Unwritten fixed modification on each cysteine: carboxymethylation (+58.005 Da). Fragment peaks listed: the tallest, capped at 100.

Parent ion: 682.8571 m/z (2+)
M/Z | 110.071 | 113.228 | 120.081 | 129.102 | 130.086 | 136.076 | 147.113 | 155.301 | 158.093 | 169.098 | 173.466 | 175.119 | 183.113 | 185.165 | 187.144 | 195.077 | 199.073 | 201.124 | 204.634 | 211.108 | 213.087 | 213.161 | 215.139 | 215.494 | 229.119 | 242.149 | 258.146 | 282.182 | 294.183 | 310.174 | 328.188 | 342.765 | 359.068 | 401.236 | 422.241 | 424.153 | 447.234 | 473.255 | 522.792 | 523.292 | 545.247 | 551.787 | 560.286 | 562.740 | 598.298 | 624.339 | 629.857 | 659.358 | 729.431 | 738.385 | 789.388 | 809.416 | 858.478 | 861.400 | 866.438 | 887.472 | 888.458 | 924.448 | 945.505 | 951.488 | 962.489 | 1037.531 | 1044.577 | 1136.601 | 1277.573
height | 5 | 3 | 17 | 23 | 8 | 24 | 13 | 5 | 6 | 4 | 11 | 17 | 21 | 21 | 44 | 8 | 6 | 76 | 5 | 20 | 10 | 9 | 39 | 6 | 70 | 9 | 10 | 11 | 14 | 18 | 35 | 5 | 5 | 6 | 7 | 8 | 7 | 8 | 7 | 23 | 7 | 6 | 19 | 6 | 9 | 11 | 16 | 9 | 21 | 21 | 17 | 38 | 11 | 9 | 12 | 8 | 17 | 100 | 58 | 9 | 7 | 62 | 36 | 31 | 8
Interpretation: EVVLDANTTQFK
Chance of being right: 99%
Chemical formula: C60H97N15O21; Precursor error: +1.0 ppm; Share of listed intensity explained: 53%; Precursor neutral mass: 1363.700 Da
Peak labels: 120.08 is immonium F; 129.10 is y1-H2O; 130.09 is y1-NH3; 147.11 is y1; 185.17 is int. VL-CO; 201.12 is a2; 211.11 is b2-H2O; 213.16 is int. VL; 229.12 is b2; 294.18 is y2; 310.17 is b3-H2O; 328.19 is b3; 422.24 is y3; 523.29 is y4; 560.29 is y10-NH3++; 624.34 is y5; 738.39 is y6; 809.42 is y7; 924.45 is y8; 1037.53 is y9; 1136.60 is y10

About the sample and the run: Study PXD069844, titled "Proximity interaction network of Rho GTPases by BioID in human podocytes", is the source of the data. The biological material was derived from Homo sapiens. Recorded for this sample: material: immortalized podocytes, streptavidin pulldown; treatment: BioID bait Rac1; genotype: nucleotide-free mutant. The sample was digested using trypsin. Instrument: Orbitrap Fusion.